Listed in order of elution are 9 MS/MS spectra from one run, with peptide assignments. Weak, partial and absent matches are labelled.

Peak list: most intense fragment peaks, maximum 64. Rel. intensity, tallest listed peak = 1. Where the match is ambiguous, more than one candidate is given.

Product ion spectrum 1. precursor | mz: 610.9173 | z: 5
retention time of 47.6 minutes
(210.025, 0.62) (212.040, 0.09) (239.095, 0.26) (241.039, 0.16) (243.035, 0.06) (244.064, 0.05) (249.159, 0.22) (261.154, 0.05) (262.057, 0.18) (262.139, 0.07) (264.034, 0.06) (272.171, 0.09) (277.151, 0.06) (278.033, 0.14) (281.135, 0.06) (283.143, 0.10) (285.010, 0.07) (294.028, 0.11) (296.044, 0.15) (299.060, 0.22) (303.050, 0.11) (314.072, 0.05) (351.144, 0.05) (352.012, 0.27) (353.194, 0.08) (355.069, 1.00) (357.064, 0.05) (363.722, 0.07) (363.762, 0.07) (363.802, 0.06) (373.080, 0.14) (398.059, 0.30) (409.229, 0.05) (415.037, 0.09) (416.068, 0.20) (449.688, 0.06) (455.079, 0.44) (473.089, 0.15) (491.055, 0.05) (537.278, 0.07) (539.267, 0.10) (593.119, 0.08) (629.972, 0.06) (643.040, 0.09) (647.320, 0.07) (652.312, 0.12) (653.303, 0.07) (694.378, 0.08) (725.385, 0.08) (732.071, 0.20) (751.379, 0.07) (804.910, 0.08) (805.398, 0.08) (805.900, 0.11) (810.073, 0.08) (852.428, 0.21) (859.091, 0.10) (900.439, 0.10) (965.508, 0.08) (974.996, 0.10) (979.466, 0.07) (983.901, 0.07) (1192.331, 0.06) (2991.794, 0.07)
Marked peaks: 272.17 is y2 | 409.23 is y3 | 652.31 is y5 | 751.38 is y6 | 852.43 is y7 | 965.51 is y8 | 810.07 is y21(3+) | 859.09 is y22(3+) | 975.00 is b17(2+)
Leading candidate: AKLYFDSVGHYSRPDVLHLTVNEHPR, 0.90
Formula: C138H208N40O39

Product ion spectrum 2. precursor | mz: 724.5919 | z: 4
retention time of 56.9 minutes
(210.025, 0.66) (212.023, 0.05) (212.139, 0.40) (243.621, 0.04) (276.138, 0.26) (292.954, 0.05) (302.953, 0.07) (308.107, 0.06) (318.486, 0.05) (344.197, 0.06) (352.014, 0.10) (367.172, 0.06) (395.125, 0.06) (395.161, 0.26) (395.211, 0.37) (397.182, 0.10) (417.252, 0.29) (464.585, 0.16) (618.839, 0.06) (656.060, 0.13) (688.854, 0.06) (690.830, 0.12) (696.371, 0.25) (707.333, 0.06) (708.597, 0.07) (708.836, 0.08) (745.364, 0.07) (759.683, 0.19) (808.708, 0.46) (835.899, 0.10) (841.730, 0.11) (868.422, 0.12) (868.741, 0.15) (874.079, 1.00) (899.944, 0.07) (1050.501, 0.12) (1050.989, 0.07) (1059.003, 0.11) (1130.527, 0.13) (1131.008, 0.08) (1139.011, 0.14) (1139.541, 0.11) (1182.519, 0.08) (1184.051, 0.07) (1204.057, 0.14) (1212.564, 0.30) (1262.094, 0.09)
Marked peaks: 417.25 is y6(2+) | 696.37 is y11(2+) | 464.59 is y11(3+) | 899.94 is y14(2+) | 1059.00 is y17(2+) | 1139.01 is y18(2+) | 759.68 is y18(3+) | 1212.56 is y19(2+) | 808.71 is y19(3+) | 1262.09 is y20(2+) | 841.73 is y20(3+) | 874.08 is y21(3+) | 276.14 is b2 | 745.36 is y12-NH3(2+) | 1050.50 is y17-NH3(2+) | 1204.06 is y19-NH3(2+) | 212.14 is b2-CH4SO | 708.60 is precursor-CH4SO(4+) | 308.11 is int. FC[+57.0215] | 344.20 is int. PVF
Leading candidate: M[+15.9949]KPVFC[+57.0215]GNFEYDARESDLERLFR, 0.90
Formula: C127H191N35O39S2

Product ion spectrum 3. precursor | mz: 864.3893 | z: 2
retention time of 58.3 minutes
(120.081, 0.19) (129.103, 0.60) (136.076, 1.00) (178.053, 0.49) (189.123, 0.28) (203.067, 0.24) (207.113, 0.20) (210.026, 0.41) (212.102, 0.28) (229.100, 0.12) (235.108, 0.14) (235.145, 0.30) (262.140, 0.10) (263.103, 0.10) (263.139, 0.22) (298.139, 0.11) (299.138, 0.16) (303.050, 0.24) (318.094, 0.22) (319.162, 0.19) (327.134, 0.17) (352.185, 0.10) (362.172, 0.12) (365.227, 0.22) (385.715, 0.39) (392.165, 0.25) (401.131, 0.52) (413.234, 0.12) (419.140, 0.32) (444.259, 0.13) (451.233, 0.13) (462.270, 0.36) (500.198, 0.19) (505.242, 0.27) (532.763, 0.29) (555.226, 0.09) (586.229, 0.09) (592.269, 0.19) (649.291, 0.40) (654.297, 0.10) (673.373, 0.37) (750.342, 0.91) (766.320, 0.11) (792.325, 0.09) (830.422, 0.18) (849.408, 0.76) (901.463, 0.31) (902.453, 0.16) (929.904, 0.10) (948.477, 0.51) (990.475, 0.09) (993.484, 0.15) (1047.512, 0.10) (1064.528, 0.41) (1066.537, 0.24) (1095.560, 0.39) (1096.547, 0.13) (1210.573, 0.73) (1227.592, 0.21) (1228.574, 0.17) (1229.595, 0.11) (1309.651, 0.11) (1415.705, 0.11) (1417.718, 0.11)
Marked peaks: 262.14 is y2 | 319.16 is y3 | 505.24 is y4 | 592.27 is y5 | 649.29 is y6 | 750.34 is y7 | 849.41 is y8 | 948.48 is y9 | 1095.56 is y10 | 1210.57 is y11 | 1309.65 is y12 | 203.07 is b2 | 318.09 is b3 | 419.14 is b4 | 129.10 is y1-H2O | 401.13 is b4-H2O | 500.20 is b5-H2O | 362.17 is int. VDF | 120.08 is imm F
Leading candidate: SDDTVDFVVTGSWGDK, 0.99
Formula: C75H110N18O29

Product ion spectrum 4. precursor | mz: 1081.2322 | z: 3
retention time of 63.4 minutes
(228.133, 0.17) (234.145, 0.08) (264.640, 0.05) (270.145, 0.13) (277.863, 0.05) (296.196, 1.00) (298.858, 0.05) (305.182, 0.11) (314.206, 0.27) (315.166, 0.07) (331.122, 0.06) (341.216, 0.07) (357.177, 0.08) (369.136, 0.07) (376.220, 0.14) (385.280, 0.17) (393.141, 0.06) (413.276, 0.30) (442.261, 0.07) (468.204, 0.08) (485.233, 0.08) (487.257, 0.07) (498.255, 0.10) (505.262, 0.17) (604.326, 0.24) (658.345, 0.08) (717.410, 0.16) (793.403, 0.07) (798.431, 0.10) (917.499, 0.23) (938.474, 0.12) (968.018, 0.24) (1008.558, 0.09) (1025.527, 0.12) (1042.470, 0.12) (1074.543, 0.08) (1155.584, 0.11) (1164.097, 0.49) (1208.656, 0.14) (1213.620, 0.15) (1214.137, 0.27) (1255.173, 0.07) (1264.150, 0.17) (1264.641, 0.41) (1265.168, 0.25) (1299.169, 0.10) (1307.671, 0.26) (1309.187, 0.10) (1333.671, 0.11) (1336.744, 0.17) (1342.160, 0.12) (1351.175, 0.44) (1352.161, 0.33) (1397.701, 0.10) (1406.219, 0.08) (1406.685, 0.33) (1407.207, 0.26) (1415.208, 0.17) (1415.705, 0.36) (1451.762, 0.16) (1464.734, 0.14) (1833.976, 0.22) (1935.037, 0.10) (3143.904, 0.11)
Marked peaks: 234.15 is y2 | 305.18 is y3 | 376.22 is y4 | 505.26 is y5 | 604.33 is y6 | 717.41 is y7 | 1008.56 is y9 | 1208.66 is y11 | 1336.74 is y12 | 1451.76 is y13 | 1833.98 is y17 | 917.50 is y17(2+) | 1935.04 is y18 | 968.02 is y18(2+) | 1025.53 is y19(2+) | 1164.10 is y21(2+) | 1213.62 is y22(2+) | 1264.15 is y23(2+) | 1351.18 is y25(2+) | 1415.21 is y26(2+) | 1464.73 is y27(2+) | 314.21 is b3 | 413.28 is b4 | 1307.67 is b12 | 487.26 is y5-H2O | 1155.58 is y21-NH3(2+) | 1299.17 is y24-NH3(2+) | 1342.16 is y25-H2O(2+) | 1406.22 is y26-H2O(2+) | 1406.69 is y26-NH3(2+) | 296.20 is b3-H2O | 798.43 is b8-H2O | 385.28 is a4 | 228.13 is int. VQ | 270.15 is int. TPA | 315.17 is int. VQS | 331.12 is int. NDT | 341.22 is int. IVQ | 393.14 is int. YND | 498.26 is int. PATID | 1264.64 is y23(2+)+i | 1415.71 is y26(2+)+i
Leading candidate: VTIVQSSTVYNDTPATIDKAEKYIVEAASK, 0.99
Formula: C143H233N35O50

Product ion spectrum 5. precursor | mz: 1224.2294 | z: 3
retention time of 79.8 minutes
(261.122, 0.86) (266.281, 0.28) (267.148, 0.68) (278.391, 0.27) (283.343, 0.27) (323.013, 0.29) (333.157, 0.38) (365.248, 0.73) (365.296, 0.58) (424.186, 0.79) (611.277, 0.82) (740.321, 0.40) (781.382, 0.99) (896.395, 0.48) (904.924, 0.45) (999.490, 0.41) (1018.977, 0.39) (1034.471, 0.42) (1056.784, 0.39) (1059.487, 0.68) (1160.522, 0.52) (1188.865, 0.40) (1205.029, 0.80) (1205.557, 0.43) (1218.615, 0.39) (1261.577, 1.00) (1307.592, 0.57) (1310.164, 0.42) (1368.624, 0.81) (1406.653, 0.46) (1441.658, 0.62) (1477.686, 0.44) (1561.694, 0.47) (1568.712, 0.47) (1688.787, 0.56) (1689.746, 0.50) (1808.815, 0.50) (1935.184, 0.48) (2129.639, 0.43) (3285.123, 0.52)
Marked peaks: 611.28 is y5 | 781.38 is y7 | 896.40 is y8 | 1059.49 is y9 | 1160.52 is y10 | 1307.59 is y11 | 1406.65 is y12 | 1808.82 is y16 | 904.92 is y16(2+) | 1205.03 is y22(2+) | 1261.58 is y23(2+) | 1441.66 is y26(2+) | 1688.79 is y30(2+) | 267.15 is a2 | 261.12 is int. PY | 333.16 is int. AFN | 424.19 is int. PYY
Leading candidate: FFPYYAFNVLGGLDEEGKGC[+57.0215]VFTYDAVGSYER, 0.90
Formula: C171H236N38O51S; Species: Arabidopsis thaliana

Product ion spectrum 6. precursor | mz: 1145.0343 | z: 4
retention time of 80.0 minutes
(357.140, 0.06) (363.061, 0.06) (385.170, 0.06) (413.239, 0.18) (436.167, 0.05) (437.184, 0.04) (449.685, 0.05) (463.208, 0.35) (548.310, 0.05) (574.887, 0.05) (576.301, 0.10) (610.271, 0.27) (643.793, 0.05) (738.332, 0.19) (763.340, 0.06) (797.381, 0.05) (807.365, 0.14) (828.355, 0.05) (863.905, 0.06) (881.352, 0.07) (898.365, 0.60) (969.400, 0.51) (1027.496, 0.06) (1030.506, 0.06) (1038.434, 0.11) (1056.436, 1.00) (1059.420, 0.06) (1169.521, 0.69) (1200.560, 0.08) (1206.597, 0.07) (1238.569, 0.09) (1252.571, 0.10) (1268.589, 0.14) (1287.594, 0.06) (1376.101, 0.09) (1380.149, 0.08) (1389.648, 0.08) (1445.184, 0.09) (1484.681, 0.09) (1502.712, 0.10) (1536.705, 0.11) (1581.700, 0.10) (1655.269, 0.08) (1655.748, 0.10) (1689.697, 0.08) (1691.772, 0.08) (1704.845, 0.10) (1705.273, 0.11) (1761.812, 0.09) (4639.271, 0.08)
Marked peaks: 463.21 is y3 | 610.27 is y4 | 738.33 is y5 | 898.37 is y6 | 449.69 is y6(2+) | 969.40 is y7 | 1056.44 is y8 | 1169.52 is y9 | 1268.59 is y10 | 1689.70 is y14 | 413.24 is b4 | 576.30 is b5 | 807.37 is b7 | 1380.15 is b25(2+) | 1581.70 is b29(2+) | 1655.27 is b30(2+) | 881.35 is y6-NH3 | 1038.43 is y8-H2O | 1484.68 is y25-NH3(2+) | 1761.81 is b16-NH3 | 548.31 is a5 | 385.17 is int. PTAD | 437.18 is int. LYC[+57.0215]
Leading candidate: GIELYC[+57.0215]APTADGSKEWQSSMLHIAIEGGC[+57.0215]FVLSAC[+57.0215]QFC[+57.0215]QR, 0.90
Formula: C197H302N54O62S5

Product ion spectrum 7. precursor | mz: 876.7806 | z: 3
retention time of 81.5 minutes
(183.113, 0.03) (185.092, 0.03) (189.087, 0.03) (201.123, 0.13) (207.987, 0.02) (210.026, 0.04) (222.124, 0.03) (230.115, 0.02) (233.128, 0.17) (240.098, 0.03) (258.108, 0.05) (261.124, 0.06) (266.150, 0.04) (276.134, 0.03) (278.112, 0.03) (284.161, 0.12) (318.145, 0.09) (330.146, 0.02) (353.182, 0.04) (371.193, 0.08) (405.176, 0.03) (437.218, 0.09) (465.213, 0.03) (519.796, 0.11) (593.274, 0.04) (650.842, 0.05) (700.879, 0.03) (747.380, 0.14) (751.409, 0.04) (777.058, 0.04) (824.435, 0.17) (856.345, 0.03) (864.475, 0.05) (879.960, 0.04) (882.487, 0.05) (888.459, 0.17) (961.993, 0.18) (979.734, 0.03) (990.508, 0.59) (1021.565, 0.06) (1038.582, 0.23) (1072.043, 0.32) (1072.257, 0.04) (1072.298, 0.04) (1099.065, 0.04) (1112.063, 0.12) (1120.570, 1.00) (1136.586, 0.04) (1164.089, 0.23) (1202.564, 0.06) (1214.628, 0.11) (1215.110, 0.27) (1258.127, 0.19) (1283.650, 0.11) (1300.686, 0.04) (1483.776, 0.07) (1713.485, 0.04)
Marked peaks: 1038.58 is y8 | 519.80 is y8(2+) | 1300.69 is y10 | 650.84 is y10(2+) | 824.44 is y13(2+) | 888.46 is y14(2+) | 961.99 is y15(2+) | 990.51 is y16(2+) | 1072.04 is y17(2+) | 1120.57 is y18(2+) | 1164.09 is y19(2+) | 1258.13 is y21(2+) | 201.12 is b2 | 1021.57 is y8-NH3 | 1136.59 is y9-NH3 | 1283.65 is y10-NH3 | 1483.78 is y12-NH3 | 879.96 is y14-NH3(2+) | 1112.06 is y18-NH3(2+) | 183.11 is b2-H2O | 284.16 is b3-H2O | 371.19 is b4-H2O | 185.09 is int. SP | 189.09 is int. ST | 233.13 is int. PY-CO | 261.12 is int. PY | 276.13 is int. FQ | 278.11 is int. YN | 318.15 is int. PYG | 405.18 is int. SPYG | 465.21 is int. PYGF | 593.27 is int. PYGFQ
Leading candidate: ISTSPYGFQFTVFDFYNAVLRR, 0.99
Formula: C125H178N30O33

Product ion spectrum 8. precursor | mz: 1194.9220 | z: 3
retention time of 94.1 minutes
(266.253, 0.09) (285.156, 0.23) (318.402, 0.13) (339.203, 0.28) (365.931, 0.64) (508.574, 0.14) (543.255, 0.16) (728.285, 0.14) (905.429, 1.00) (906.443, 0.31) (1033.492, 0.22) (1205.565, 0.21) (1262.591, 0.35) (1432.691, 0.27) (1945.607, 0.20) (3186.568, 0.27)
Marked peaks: 905.43 is y7 | 1033.49 is y8 | 1205.57 is y10 | 1262.59 is y11 | 1432.69 is y13 | 285.16 is b3 | 339.20 is int. PLQ
Leading candidate: NGIPLQIC[+57.0215]STILNM[+15.9949]FDGFLGLGTAQPC[+57.0215]C[+57.0215]SLIR, 0.60

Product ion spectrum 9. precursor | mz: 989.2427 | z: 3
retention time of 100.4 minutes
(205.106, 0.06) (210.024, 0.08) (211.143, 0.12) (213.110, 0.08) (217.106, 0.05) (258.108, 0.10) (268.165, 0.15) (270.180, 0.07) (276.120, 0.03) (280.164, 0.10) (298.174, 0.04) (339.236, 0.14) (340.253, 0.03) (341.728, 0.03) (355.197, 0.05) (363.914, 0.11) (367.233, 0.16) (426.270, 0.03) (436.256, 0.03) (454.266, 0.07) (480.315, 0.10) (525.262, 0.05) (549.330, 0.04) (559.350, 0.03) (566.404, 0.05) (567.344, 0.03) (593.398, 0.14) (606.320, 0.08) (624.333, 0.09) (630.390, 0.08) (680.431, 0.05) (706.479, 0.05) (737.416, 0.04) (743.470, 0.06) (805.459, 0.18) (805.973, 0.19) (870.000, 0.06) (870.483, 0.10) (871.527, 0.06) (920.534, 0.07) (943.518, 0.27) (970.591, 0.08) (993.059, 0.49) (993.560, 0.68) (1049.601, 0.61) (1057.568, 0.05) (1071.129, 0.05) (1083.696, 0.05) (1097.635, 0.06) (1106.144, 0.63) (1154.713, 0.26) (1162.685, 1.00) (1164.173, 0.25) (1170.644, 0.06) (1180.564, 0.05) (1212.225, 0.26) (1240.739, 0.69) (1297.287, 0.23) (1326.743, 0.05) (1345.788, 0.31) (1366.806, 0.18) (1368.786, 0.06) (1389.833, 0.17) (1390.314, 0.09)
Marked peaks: 559.35 is y5 | 630.39 is y6 | 743.47 is y7 | 871.53 is y8 | 970.59 is y9 | 1083.70 is y10 | 1154.71 is y11 | 1366.81 is y13 | 805.46 is y15(2+) | 870.00 is y16(2+) | 943.52 is y17(2+) | 993.06 is y18(2+) | 1049.60 is y19(2+) | 1106.14 is y20(2+) | 1162.69 is y21(2+) | 1212.23 is y22(2+) | 1240.74 is y23(2+) | 1297.29 is y24(2+) | 1345.79 is y25(2+) | 276.12 is b3 | 1097.64 is y20-NH3(2+) | 258.11 is b3-H2O | 525.26 is b6-H2O | 624.33 is b7-H2O | 737.42 is b8-H2O | 211.14 is int. PL | 268.17 is int. PLG | 270.18 is int. LGV | 280.16 is int. SPL-H2O | 298.17 is int. SPL | 355.20 is int. SPLG | 367.23 is int. PLGV | 480.32 is int. PLGVL | 593.40 is int. PLGVLL | 993.56 is y18(2+)+i
Leading candidate: TSSPLGVLLIVFESRPDALVQIASLAIR, 0.50; else TSSPIGVLLIVFESRPDALVQIASLAIR, 0.50
The I/L forms fit the peaks equally well.

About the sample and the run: Organism: Arabidopsis thaliana. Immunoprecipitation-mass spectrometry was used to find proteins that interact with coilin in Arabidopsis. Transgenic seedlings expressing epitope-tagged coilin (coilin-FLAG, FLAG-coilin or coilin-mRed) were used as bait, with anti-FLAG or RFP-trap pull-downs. The sample: strain: Col-0; material: seedlings; time: 2 weeks old. The proteins were cleaved with trypsin. Mass spectrometer: Q Exactive. Fragmentation method: HCD.